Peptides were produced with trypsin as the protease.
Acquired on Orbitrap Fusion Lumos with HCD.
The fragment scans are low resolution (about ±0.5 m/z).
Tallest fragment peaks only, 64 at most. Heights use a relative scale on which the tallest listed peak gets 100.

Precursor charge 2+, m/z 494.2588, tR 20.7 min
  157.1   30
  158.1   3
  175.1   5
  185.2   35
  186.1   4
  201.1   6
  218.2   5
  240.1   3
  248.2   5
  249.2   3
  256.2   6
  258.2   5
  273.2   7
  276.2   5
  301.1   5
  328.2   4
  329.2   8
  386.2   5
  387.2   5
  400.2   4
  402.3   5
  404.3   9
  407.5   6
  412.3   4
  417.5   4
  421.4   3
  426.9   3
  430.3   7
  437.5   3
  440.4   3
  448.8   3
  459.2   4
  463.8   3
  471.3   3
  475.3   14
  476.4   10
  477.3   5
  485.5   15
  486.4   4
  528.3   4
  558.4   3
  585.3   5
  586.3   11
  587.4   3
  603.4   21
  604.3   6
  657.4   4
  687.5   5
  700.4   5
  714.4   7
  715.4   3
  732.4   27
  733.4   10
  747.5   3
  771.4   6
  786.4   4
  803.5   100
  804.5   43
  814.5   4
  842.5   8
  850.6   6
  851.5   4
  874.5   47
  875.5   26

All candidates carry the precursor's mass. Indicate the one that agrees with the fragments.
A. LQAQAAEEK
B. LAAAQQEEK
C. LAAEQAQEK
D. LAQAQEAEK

C fits best.

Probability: 99%
Marked peaks: 276.2 y2, 404.3 y3, 475.3 y4, 603.4 y5, 732.4 y6, 803.5 y7, 874.5 y8, 185.2 b2, 256.2 b3, 258.2 y2-H2O, 386.2 y3-H2O, 387.2 y3-NH3, 585.3 y5-H2O, 586.3 y5-NH3, 714.4 y6-H2O, 786.4 y7-NH3, 157.1 a2, 485.5 parent-H2O 2+, 587.4 y5-NH3 iso1, 604.3 y5 iso1, 733.4 y6 iso1, 804.5 y7 iso1, 875.5 y8 iso1